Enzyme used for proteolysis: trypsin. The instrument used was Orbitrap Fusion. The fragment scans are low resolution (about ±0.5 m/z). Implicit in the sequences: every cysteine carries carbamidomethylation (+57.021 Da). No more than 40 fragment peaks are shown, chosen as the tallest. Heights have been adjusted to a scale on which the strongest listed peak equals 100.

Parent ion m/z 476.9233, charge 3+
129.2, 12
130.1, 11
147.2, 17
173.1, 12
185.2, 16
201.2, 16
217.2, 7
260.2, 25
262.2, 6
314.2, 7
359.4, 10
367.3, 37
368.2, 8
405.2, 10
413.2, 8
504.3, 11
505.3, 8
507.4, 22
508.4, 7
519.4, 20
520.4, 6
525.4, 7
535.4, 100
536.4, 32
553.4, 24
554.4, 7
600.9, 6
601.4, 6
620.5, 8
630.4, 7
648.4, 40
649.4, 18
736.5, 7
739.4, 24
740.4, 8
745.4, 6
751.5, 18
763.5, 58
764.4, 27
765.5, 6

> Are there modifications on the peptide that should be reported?
The answer is no.

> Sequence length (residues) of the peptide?
A total of 12 residues.

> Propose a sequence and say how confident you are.
EVRPALDECVLK
Match probability: 0.99

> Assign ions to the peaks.
y1 at 147.2; y2 at 260.2; y3 at 359.4; y4 at 519.4; y5 at 648.4; y6 at 763.5; y10++ at 600.9; b5 at 553.4; y1-H2O at 129.2; y5-H2O at 630.4; y6-H2O at 745.4; b3-H2O at 367.3; b5-H2O at 535.4; a2 at 201.2; a5 at 525.4; y4 13C at 520.4; b5-H2O 13C at 536.4; b5 13C at 554.4; y5 13C at 649.4; y6 13C at 764.4

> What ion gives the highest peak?
The ion b5-H2O gives the peak at m/z 535.4; it corresponds to the first 5 residues (EVRPA), charge 1+ after loss of water.

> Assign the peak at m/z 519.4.
The ion observed at m/z 519.4 is y4. It represents the last 4 residues (CVLK), charge 1+.

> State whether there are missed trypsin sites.
It has none.